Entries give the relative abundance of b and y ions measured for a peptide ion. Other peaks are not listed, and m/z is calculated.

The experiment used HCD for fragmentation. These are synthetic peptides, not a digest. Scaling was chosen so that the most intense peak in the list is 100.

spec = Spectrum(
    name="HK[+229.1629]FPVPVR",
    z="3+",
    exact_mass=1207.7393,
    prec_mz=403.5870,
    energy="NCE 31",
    x=np.array([175.119,186.124,248.166,274.187,284.184,321.700,357.719,370.226,371.240,419.760,470.309,495.324,536.347,567.361,642.393,714.430]),
    rel_int=np.array([52.0,1.0,82.0,1.0,6.0,46.0,2.0,3.0,45.0,7.0,11.0,10.0,32.0,100.0,3.0,43.0]),
    assignment=["y1","y3(2+)","b2(2+)","y2","y5(2+)","b3(2+)","y6(2+)","b4(2+)","y3","b5(2+)","y4","b2","y7(2+)","y5","b3","y6"]
)

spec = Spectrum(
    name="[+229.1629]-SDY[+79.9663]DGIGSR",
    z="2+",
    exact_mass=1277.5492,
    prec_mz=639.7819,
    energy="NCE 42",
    x=np.array([175.119,262.151,317.202,319.172,432.229,489.278,604.305,675.259,790.286,847.307,960.391,962.362,1017.413,1104.445]),
    rel_int=np.array([48.0,13.0,12.0,26.0,38.0,100.0,4.0,7.0,26.0,28.0,3.0,2.0,3.0,6.0]),
    assignment=["y1","y2","b1","y3","b2","y5","y6","b3","b4","b5","b6","y8","b7","b8"]
)

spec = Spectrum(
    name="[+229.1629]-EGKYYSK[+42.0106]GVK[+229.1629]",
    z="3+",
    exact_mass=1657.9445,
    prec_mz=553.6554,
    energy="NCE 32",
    x=np.array([359.213,376.276,416.234,475.344,532.366,544.329,592.811,642.345,650.877,707.393]),
    rel_int=np.array([3.0,32.0,2.0,13.0,100.0,2.0,7.0,2.0,2.0,1.0]),
    assignment=["b1","y1","b2","y2","y3","b3","b8(2+)","b9(2+)","y9(2+)","b4"]
)

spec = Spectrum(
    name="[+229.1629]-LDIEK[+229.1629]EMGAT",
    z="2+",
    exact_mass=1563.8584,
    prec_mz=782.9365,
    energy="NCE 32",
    x=np.array([343.254,379.165,458.281,529.337,571.365,593.858,659.378,687.889,700.408,723.407,865.465,994.508,1107.592,1222.619]),
    rel_int=np.array([22.0,1.0,57.0,16.0,10.0,54.0,50.0,54.0,17.0,100.0,12.0,7.0,18.0,11.0]),
    assignment=["b1","y4","b2","b5(2+)","b3","b6(2+)","b7(2+)","b8(2+)","b4","b9(2+)","y6","y7","y8","y9"]
)

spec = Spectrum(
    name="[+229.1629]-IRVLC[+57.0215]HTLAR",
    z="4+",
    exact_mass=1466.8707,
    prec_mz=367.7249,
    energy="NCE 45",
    x=np.array([175.119,246.156,250.181,299.716,343.254,356.258,359.240,436.273,460.288,499.355,597.347,598.424,711.508,871.539]),
    rel_int=np.array([100.0,54.0,98.0,13.0,31.0,10.0,37.0,4.0,18.0,6.0,3.0,5.0,4.0,2.0]),
    assignment=["y1","y2","b2(2+)","b3(2+)","b1","b4(2+)","y3","b5(2+)","y4","b2","y5","b3","b4","b5"]
)

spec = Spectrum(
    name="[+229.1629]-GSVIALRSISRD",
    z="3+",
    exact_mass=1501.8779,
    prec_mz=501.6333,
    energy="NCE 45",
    x=np.array([134.045,287.192,290.146,367.201,374.224,377.178,423.743,459.262,463.803,473.292,490.262,507.319,515.804,563.861,565.338,577.294,586.376,607.377,608.854,657.413,770.497]),
    rel_int=np.array([4.0,5.0,3.0,2.0,49.0,9.0,2.0,2.0,11.0,100.0,7.0,8.0,3.0,3.0,2.0,24.0,43.0,7.0,5.0,23.0,3.0]),
    assignment=["y1","b1","y2","y6(2+)","b2","y3","y7(2+)","y8(2+)","b7(2+)","b3","y4","b8(2+)","y9(2+)","b9(2+)","y10(2+)","y5","b4","b10(2+)","y11(2+)","b5","b6"]
)

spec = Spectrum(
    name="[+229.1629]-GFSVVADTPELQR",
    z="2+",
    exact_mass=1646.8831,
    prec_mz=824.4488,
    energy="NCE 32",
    x=np.array([175.119,287.192,303.178,416.262,434.260,521.292,620.361,642.357,719.429,743.405,790.466,858.432,905.493,929.469,1006.541,1028.537,1127.605,1214.638,1232.636,1345.720,1361.706,1473.779]),
    rel_int=np.array([24.6,15.4,4.6,21.5,16.9,23.1,32.3,13.8,27.7,100.0,13.8,7.7,81.5,15.4,20.0,16.9,6.2,12.3,10.8,3.1,4.6,6.2]),
    assignment=["y1","b1","y2","y3","b2","b3","b4","y5","b5","y6","b6","y7","b7","y8","b8","y9","y10","y11","b10","b11","y12","b12"]
)

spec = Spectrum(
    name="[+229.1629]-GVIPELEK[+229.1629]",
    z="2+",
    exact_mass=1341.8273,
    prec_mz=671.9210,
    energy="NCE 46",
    x=np.array([287.192,376.276,386.260,499.344,505.318,618.402,725.440,747.445,844.498,957.582]),
    rel_int=np.array([87.0,26.0,100.0,28.0,13.0,12.0,7.0,5.0,20.0,1.0]),
    assignment=["b1","y1","b2","b3","y2","y3","b5","y4","y5","y6"]
)

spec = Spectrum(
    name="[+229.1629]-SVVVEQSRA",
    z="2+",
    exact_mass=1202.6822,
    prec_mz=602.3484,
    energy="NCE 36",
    x=np.array([246.156,317.202,333.188,416.271,461.247,515.339,557.825,590.289,614.407,689.358,743.450,788.426,871.509,887.495,958.541]),
    rel_int=np.array([5.0,47.0,7.0,55.0,51.0,100.0,50.0,14.0,97.0,25.0,77.0,37.0,20.0,27.0,12.0]),
    assignment=["y2","b1","y3","b2","y4","b3","b8(2+)","y5","b4","y6","b5","y7","b6","y8","b7"]
)

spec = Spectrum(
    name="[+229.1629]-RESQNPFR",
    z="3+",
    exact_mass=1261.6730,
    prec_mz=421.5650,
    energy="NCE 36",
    x=np.array([175.119,193.639,210.124,258.161,301.677,322.187,365.706,386.271,419.240,422.727,471.254,533.283,602.346,661.342,730.405,748.374,844.447,877.416]),
    rel_int=np.array([100.0,10.0,17.0,5.0,4.0,13.0,21.0,3.0,50.0,85.0,15.0,19.0,15.0,5.0,6.0,7.0,10.0,5.0]),
    assignment=["y1","b1(2+)","y3(2+)","b2(2+)","b3(2+)","y2","b4(2+)","b1","y3","b5(2+)","b6(2+)","y4","b3","y5","b4","y6","b5","y7"]
)

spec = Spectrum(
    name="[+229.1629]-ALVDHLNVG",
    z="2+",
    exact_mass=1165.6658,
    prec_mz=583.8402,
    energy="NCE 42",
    x=np.array([175.108,301.207,383.226,414.291,439.768,496.790,513.360,628.387,765.446]),
    rel_int=np.array([2.0,9.0,54.0,15.0,4.0,6.0,10.0,100.0,9.0]),
    assignment=["y2","b1","b5(2+)","b2","b6(2+)","b7(2+)","b3","b4","b5"]
)

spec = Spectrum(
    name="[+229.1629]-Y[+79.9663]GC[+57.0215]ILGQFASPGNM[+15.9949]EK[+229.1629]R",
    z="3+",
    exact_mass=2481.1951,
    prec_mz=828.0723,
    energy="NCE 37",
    x=np.array([175.119,266.692,331.213,461.753,473.200,530.221,532.377,538.790,582.306,617.824,661.419,690.252,691.358,755.388,783.898,803.336,808.455,840.440,916.420,973.442,979.519,1076.572,1101.500,1163.604,1248.569,1319.606,1406.638]),
    rel_int=np.array([42.0,52.0,10.0,3.0,27.0,7.0,18.0,19.0,12.0,4.0,5.0,59.0,3.0,3.0,8.0,100.0,18.0,6.0,57.0,32.0,4.0,13.0,40.0,13.0,10.0,10.0,4.0]),
    assignment=["y1","y2(2+)","y3(2+)","y5(2+)","b1","b2","y2","y7(2+)","y8(2+)","y9(2+)","y3","b3","y10(2+)","y11(2+)","y12(2+)","b4","y4","y13(2+)","b5","b6","y6","y7","b7","y8","b8","b9","b10"]
)